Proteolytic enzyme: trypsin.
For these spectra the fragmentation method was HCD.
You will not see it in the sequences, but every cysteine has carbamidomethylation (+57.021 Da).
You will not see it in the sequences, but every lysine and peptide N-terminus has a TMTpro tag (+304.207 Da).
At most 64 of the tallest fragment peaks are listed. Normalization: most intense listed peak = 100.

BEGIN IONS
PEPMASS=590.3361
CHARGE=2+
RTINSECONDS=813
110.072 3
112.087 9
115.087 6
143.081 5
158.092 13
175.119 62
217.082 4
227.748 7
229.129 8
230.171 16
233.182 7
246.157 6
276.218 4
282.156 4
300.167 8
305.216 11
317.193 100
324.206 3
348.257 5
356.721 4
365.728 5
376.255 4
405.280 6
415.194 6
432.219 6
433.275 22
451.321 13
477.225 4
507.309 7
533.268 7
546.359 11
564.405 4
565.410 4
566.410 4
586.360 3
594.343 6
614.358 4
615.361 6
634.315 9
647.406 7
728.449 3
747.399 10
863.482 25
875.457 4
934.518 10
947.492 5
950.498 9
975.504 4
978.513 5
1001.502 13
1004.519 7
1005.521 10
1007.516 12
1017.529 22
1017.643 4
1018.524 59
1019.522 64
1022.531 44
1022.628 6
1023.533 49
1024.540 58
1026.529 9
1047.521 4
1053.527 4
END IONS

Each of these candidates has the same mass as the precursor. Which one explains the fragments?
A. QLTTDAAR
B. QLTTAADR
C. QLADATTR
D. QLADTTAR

(A)
Totals of matched b and y ions: 12 for A, 8 for B, 5 for C and 7 for D.

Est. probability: 99%
Peak identities:
imm R-NH3: 112.087
y1-NH3: 158.092
y1: 175.119
y2-NH3: 229.129
y2: 246.157
y3-NH3: 300.167
whole tag: 305.216
y3: 317.193
a1: 405.280
y4-NH3: 415.194
y4: 432.219
b1: 433.275
y5: 533.268
b2: 546.359
y6: 634.315
b3: 647.406
y7: 747.399
b5: 863.482
b6: 934.518